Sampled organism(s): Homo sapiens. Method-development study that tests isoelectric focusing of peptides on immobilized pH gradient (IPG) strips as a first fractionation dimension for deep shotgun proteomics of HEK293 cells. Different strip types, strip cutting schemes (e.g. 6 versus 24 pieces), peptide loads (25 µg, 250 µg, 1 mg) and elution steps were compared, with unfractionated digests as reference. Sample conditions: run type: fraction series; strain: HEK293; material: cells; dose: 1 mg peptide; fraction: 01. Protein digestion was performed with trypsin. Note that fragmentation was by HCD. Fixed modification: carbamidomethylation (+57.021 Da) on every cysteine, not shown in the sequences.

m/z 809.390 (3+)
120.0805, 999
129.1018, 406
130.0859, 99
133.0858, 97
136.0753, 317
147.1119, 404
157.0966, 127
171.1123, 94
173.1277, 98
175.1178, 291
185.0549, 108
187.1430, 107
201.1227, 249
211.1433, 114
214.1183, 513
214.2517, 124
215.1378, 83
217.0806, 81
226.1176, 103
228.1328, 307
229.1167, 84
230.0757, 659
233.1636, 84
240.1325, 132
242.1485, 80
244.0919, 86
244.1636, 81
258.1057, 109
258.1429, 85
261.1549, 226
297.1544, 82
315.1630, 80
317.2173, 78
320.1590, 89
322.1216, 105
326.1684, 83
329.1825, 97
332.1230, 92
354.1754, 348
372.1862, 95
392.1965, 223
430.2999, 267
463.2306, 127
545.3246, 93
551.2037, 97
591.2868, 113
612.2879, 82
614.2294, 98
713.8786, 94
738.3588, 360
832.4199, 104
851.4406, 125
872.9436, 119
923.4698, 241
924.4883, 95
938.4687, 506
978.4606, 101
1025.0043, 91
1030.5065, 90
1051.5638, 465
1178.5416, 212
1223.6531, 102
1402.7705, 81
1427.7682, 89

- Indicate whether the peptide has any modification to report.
  Yes, the peptide carries carbamylation on the N-terminus.

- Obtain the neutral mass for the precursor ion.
  2425.148 Da, where the mass equals 3 times (m/z − 1.00728).

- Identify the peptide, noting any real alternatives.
  [+43.0058]-AVTGYNDPETGNIISLFQAMNK
ID confidence: 0.99
Runners-up: none found

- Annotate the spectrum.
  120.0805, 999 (imm. F)
129.1018, 406 (y1-H2O)
130.0859, 99 (y1-NH3)
133.0858, 97 (?)
136.0753, 317 (imm. Y)
147.1119, 404 (y1)
157.0966, 127 (?)
171.1123, 94 (?)
173.1277, 98 (int VT-CO)
175.1178, 291 (?)
185.0549, 108 (?)
187.1430, 107 (?)
201.1227, 249 (int VT)
211.1433, 114 (?)
214.1183, 513 (b2)
214.2517, 124 (?)
215.1378, 83 (?)
217.0806, 81 (?)
226.1176, 103 (?)
228.1328, 307 (int NI)
229.1167, 84 (?)
230.0757, 659 (int ND)
233.1636, 84 (?)
240.1325, 132 (int VTG-H2O)
242.1485, 80 (?)
244.0919, 86 (?)
244.1636, 81 (?)
258.1057, 109 (?)
258.1429, 85 (int VTG)
261.1549, 226 (y2)
297.1544, 82 (b3-H2O)
315.1630, 80 (b3)
317.2173, 78 (?)
320.1590, 89 (?)
322.1216, 105 (?)
326.1684, 83 (?)
329.1825, 97 (?)
332.1230, 92 (?)
354.1754, 348 (b4-H2O)
372.1862, 95 (b4)
392.1965, 223 (y3)
430.2999, 267 (?)
463.2306, 127 (y4)
545.3246, 93 (?)
551.2037, 97 (?)
591.2868, 113 (y5)
612.2879, 82 (?)
614.2294, 98 (?)
713.8786, 94 (?)
738.3588, 360 (y6)
832.4199, 104 (?)
851.4406, 125 (y7)
872.9436, 119 (?)
923.4698, 241 (?)
924.4883, 95 (?)
938.4687, 506 (y8)
978.4606, 101 (?)
1025.0043, 91 (?)
1030.5065, 90 (?)
1051.5638, 465 (y9)
1178.5416, 212 (?)
1223.6531, 102 (?)
1402.7705, 81 (?)
1427.7682, 89 (?)

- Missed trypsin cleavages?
  Count: 0.

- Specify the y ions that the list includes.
  y1, y2, y3, y4, y5, y6, y7, y8 and y9.

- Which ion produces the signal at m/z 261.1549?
  m/z 261.1549 is labelled y2, which refers to the last 2 residues (NK), charge 1+.

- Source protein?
  Desmoplakin (DSP, P15924), residues 2335 to 2356.